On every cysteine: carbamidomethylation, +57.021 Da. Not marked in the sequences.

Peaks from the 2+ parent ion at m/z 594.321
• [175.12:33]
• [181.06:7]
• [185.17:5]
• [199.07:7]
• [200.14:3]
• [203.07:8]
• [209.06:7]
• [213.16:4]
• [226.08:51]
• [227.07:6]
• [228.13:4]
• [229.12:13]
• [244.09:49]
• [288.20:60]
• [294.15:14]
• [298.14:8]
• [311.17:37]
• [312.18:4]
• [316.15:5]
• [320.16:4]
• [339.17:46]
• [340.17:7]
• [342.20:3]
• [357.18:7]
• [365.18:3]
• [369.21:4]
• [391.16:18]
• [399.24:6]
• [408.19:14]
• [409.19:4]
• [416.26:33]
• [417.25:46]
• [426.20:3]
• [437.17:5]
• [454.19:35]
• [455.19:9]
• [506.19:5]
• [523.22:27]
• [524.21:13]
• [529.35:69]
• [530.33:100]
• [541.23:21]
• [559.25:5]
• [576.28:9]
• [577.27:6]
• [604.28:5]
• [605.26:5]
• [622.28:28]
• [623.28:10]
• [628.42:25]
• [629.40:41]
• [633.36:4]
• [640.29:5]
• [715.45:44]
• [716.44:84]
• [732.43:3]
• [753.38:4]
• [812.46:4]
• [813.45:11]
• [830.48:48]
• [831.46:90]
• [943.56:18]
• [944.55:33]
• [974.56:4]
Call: ENLDSVIQ[+0.9840]IR
Assignment confidence: 0.80
Next best: ENLDSVIQIR as its M+1 isotope (confidence 0.15)
Organism: Homo sapiens
Matched peaks (first sequence):
m/z 175.12: y1
m/z 185.17: internal-VI-CO
m/z 200.14: internal-NL-CO
m/z 203.07: internal-DS
m/z 213.16: internal-VI
m/z 226.08: b2-H2O
m/z 227.07: b2-NH3
m/z 228.13: internal-NL
m/z 229.12: internal-LD
m/z 244.09: b2
m/z 288.20: y2
m/z 298.14: internal-LDS-H2O
m/z 316.15: internal-LDS
m/z 339.17: b3-H2O
m/z 342.20: internal-VIQ[+0.9840]
m/z 357.18: b3
m/z 399.24: y3-H2O
m/z 417.25: y3
m/z 454.19: b4-H2O
m/z 530.33: y4
m/z 541.23: b5-H2O
m/z 629.40: y5
m/z 640.29: b6-H2O
m/z 716.44: y6
m/z 753.38: b7-H2O
m/z 813.45: y7-H2O
m/z 831.46: y7
m/z 944.55: y8

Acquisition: Species: Homo sapiens. Digestion enzyme: trypsin. Fragmentation was carried out by HCD.